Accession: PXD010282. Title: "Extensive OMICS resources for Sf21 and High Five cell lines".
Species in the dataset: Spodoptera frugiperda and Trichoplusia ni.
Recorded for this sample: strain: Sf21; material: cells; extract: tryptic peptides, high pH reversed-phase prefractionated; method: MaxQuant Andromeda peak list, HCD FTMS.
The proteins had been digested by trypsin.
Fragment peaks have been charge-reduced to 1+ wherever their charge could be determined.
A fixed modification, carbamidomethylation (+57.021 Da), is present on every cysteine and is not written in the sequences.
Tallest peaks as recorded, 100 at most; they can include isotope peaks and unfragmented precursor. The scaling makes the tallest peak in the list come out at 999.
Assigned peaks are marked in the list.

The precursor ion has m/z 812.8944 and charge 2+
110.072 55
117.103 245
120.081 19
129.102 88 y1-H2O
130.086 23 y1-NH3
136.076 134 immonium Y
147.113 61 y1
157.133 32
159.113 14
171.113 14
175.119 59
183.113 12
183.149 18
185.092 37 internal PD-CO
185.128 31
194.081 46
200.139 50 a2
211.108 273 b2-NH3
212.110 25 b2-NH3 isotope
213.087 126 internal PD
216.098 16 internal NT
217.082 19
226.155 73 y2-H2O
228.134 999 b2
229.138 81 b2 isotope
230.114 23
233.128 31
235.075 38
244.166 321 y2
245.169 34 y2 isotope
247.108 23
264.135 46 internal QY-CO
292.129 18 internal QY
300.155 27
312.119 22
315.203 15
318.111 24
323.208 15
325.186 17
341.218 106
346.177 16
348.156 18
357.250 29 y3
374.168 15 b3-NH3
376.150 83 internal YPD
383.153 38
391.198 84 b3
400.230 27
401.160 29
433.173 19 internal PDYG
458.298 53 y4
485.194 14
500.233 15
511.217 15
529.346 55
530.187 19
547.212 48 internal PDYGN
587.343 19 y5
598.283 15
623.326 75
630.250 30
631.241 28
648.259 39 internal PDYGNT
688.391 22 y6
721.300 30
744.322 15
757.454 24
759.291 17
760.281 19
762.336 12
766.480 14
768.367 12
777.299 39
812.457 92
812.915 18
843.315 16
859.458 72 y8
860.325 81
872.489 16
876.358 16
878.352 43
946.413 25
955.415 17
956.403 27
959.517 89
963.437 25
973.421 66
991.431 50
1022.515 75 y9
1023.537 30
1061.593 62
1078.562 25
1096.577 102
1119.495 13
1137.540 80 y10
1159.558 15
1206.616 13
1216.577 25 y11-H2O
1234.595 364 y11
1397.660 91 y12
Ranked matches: {"VQYPDYGNTETLPK": "99%"}
Theoretical neutral mass: 1623.7781 Da
Intensity explained: 60%
Bond coverage: 11 of 13
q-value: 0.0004
Neutral mass: 1623.774 Da